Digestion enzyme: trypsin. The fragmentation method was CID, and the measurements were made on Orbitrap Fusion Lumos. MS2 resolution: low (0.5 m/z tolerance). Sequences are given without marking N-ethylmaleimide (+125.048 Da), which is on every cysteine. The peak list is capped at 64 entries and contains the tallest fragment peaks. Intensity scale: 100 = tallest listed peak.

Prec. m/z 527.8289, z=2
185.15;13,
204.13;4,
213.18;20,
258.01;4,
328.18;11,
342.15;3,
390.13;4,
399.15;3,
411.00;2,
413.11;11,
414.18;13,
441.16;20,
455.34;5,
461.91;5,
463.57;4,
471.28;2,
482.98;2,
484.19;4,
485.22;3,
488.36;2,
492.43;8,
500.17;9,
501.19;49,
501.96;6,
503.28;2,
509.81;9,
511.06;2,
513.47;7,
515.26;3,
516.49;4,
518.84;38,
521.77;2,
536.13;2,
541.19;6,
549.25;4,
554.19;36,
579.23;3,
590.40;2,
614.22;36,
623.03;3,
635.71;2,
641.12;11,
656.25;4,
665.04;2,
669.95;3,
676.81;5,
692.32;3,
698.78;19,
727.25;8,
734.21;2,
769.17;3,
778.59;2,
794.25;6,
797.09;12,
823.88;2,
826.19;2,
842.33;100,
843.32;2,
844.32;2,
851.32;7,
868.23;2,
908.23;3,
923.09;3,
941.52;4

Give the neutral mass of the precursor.
1053.643 Da, i.e. (m/z − 1.00728) × 2.

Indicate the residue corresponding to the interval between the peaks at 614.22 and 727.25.
A gap of 113.03 fits leucine or isoleucine (L/I), residue mass 113.08.

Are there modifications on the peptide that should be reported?
Nope.

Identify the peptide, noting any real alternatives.
* IVDLLSPIGK (firm, 99%)

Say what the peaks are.
ion	m/z
y8	842.33
y5	501.19
parent-18^2+	518.84
y6	614.22
b5	554.19
b2	213.18
b4	441.16
a2	185.15
y4	414.18
a4	413.11
b6	641.12
b3	328.18
y7	727.25
b8	851.32
y9	941.52
y2	204.13
y5-17	484.19
y8 isotope	843.32
b5-18	536.13

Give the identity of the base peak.
That peak, m/z 842.33, is y8: the last 8 residues (DLLSPIGK), charge 1+.